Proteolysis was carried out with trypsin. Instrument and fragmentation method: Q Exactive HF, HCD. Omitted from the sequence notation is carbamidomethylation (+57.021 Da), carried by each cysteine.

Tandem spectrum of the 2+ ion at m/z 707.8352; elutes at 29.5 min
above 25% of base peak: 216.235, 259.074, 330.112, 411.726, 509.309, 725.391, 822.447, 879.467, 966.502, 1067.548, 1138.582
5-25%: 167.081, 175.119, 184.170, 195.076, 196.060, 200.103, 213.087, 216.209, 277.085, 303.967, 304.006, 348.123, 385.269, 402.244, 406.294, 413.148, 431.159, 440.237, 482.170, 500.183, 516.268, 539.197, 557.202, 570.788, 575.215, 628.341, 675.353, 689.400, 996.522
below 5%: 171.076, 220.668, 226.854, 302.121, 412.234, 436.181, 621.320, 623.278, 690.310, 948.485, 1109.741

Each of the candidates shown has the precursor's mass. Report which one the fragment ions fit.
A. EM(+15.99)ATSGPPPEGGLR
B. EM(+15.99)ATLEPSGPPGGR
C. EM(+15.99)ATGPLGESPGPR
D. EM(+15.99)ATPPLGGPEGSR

Answer: A (EM(+15.99)ATSGPPPEGGLR). Matched b and y fragment ions: 13 for A, 6 for B, 6 for C and 6 for D.

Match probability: 0.99
Ions assigned:
175.119 → y1
213.087 → b2-CH4SO
259.074 → b2-H2O
277.085 → b2
330.112 → b3-H2O
348.123 → b3
402.244 → y4
411.726 → y8++
431.159 → b4-H2O
440.237 → y9++
575.215 → b6-H2O
628.341 → y6
725.391 → y7
822.447 → y8
879.467 → y9
948.485 → y10-H2O
966.502 → y10
1067.548 → y11
1138.582 → y12